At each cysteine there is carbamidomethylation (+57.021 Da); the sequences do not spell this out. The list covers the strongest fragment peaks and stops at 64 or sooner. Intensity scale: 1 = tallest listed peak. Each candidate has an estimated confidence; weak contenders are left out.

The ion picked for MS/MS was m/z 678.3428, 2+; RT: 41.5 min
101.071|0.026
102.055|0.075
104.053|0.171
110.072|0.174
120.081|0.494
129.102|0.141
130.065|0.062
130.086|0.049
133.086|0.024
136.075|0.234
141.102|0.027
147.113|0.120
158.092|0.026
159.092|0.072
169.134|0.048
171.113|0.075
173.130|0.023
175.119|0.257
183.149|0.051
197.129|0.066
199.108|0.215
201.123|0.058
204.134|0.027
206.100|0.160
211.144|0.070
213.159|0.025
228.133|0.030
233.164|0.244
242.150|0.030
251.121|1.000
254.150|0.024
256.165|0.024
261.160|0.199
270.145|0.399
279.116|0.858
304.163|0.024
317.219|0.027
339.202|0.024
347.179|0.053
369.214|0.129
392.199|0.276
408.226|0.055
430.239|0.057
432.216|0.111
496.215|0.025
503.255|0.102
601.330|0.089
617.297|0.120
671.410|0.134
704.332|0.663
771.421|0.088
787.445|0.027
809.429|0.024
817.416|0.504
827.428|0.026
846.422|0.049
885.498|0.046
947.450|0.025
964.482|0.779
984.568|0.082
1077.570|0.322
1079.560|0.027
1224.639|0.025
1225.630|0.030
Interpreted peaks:
251.121  a2
279.116  b2
964.482  y9
704.332  y7
817.416  y8
120.081  imm F
1077.570  y10
392.199  b3
175.119  y1
233.164  int FI-CO
261.160  int FI
104.053  imm M
617.297  y6
432.216  y4
503.255  y5
102.055  imm E
201.123  int LS
408.226  int FIF
158.092  y1-NH3
1224.639  y11
947.450  y9-NH3
304.163  y2
173.130  int LS-CO
ID: MFIFLSNAGAER
Certainty: 99%
Modifications: none
Monoisotopic mass: 1354.6704 Da
Precursor mass error: +0.5 ppm
Intensity explained: 67%
Cleavages seen: 10 of 11
Organism: Homo sapiens

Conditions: Species sampled: Homo sapiens. The sample: run type: fraction series; strain: MHCC97H; material: cells; health: hepatocellular carcinoma; method: Q Exactive, data-dependent LC-MS/MS. The peptide ions were fragmented by HCD.